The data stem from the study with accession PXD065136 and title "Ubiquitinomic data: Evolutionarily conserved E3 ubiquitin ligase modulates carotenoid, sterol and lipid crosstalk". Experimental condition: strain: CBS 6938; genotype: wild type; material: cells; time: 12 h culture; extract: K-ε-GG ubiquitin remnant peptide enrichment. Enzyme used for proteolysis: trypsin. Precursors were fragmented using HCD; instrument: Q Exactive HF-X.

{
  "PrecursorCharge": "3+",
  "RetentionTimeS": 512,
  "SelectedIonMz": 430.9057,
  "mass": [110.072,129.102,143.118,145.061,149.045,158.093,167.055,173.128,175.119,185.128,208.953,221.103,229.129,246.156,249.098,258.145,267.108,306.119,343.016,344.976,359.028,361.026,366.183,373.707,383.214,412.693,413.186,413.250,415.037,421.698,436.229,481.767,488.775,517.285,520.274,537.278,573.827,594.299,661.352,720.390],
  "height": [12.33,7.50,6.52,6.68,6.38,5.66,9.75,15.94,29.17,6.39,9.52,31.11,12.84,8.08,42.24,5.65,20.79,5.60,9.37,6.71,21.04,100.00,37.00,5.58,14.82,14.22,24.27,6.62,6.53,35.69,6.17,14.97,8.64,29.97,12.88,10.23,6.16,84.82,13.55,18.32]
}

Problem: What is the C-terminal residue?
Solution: Arginine (R)

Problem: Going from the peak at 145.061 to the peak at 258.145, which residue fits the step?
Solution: The difference is 113.084, which corresponds to leucine or isoleucine (L/I), residue mass 113.084.

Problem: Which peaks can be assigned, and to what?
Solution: [(175.12, "y1"), (246.16, "y2"), (383.21, "y3"), (520.27, "y4"), (720.39, "y6"), (481.77, "y7(2+)"), (517.29, "y8(2+)"), (573.83, "y9(2+)"), (145.06, "b2"), (258.15, "b3"), (158.09, "y1-17"), (229.13, "y2-17"), (110.07, "H immonium")]

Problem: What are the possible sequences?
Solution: SGLAK(gg)SIHHAR (99%)

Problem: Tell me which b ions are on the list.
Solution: b2 and b3.

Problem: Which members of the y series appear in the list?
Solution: y1, y2, y3, y4, y6, y7, y8 and y9.

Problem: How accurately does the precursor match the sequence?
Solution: Against the calculated m/z of 430.9057, the error is 0.0 ppm.